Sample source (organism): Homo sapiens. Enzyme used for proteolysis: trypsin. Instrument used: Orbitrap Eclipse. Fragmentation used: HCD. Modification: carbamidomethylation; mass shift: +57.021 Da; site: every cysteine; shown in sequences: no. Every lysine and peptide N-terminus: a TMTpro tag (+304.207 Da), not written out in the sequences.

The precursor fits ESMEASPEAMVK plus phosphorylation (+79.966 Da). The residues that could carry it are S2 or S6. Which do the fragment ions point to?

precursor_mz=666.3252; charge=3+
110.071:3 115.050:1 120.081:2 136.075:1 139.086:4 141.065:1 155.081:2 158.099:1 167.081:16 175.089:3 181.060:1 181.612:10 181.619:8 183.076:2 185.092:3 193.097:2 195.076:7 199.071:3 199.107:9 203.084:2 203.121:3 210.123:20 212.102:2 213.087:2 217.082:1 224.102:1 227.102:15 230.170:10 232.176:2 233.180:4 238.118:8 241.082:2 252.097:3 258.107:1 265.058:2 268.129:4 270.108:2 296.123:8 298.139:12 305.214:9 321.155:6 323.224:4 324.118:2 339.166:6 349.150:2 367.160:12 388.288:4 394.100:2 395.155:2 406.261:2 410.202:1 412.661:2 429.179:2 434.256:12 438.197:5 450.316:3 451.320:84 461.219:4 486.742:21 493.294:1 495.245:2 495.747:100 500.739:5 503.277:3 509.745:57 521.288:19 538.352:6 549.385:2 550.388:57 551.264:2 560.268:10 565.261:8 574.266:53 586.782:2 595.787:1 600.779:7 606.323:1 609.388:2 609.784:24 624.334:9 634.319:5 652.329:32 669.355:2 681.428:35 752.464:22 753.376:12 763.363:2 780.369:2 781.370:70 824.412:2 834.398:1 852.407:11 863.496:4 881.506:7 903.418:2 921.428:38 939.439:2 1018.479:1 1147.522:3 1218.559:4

The site is S6, that is, ESMEAS(ph)PEAMVK. Modification at S6 explains b2 at 521.288, b3 at 652.329 and b4 at 781.370; modification at S2 does not.

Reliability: very high, 99%
Labelled peaks: 175.089: AM-CO internal; 199.107: PE-CO internal; 203.084: AM internal; 227.102: PE internal; 265.058: S(ph)P internal; 298.139: PEA internal; 305.214: cleaved tag; 394.100: S(ph)PE internal; 406.261: a1; 429.179: PEAM internal; 434.256: b1; 451.320: y1; 493.294: a2; 503.277: b2-H2O; 521.288: b2; 550.388: y2; 624.334: a3; 634.319: b3-H2O; 652.329: b3; 681.428: y3; 752.464: y4; 753.376: a4; 763.363: b4-H2O; 781.370: b4; 824.412: a5; 834.398: b5-H2O; 852.407: b5; 863.496: y5-H2O; 881.506: y5; 921.428: b6-H3PO4; 1018.479: b7-H3PO4; 1147.522: b8-H3PO4; 1218.559: b9-H3PO4